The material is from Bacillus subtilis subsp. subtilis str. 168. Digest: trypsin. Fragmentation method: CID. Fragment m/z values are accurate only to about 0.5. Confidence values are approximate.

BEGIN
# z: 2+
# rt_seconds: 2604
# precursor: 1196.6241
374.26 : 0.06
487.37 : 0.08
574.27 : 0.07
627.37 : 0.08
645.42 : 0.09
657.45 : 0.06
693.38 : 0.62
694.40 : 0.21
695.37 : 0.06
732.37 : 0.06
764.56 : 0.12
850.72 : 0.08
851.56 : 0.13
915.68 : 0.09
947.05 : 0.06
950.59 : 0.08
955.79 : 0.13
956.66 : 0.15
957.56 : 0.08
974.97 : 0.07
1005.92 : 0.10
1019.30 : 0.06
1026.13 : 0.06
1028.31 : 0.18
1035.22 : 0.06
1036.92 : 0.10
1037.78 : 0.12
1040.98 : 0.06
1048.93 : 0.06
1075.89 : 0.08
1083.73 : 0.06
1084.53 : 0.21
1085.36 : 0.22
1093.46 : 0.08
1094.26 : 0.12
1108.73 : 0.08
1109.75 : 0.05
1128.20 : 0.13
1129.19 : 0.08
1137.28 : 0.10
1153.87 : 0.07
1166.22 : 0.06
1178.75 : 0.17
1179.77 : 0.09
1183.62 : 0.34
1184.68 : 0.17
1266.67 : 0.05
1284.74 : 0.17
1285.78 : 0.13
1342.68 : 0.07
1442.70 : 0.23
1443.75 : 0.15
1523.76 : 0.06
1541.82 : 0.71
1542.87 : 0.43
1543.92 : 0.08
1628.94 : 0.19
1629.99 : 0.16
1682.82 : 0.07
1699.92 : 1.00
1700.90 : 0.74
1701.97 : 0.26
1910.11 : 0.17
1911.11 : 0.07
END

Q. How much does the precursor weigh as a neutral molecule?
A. Multiplying (m/z − 1.00728) by 2 gives a neutral mass of 2391.234 Da.

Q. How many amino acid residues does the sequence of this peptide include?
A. It has 23 residues.

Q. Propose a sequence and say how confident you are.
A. LAQIGNRSDEVTGTVSAPIYLST
Reliability: very high

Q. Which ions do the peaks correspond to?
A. 1699.92 -> b17 | 1700.90 -> b17 13C | 1541.82 -> b15 | 693.38 -> y6 | 1542.87 -> b15 13C | 1183.62 -> b11 | 1442.70 -> b14 | 1084.53 -> b10 | 694.40 -> y6 13C | 1628.94 -> b16 | 1910.11 -> y18 or b19 | 1284.74 -> b12 | 1184.68 -> b11 13C | 1629.99 -> b16 13C | 1443.75 -> b14 13C | 1285.78 -> b12 13C | 851.56 -> y8 | 764.56 -> y7 | 1137.28 -> b22++ | 950.59 -> y9 | 1108.73 -> y11 | 850.72 -> b17++ | 974.97 -> y19-H2O++ | 1682.82 -> b17-NH3 | 1523.76 -> b15-H2O | 1040.98 -> y20++ | 1109.75 -> y11 13C | 1266.67 -> b12-H2O

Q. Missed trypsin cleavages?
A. Missed after R7; count 1.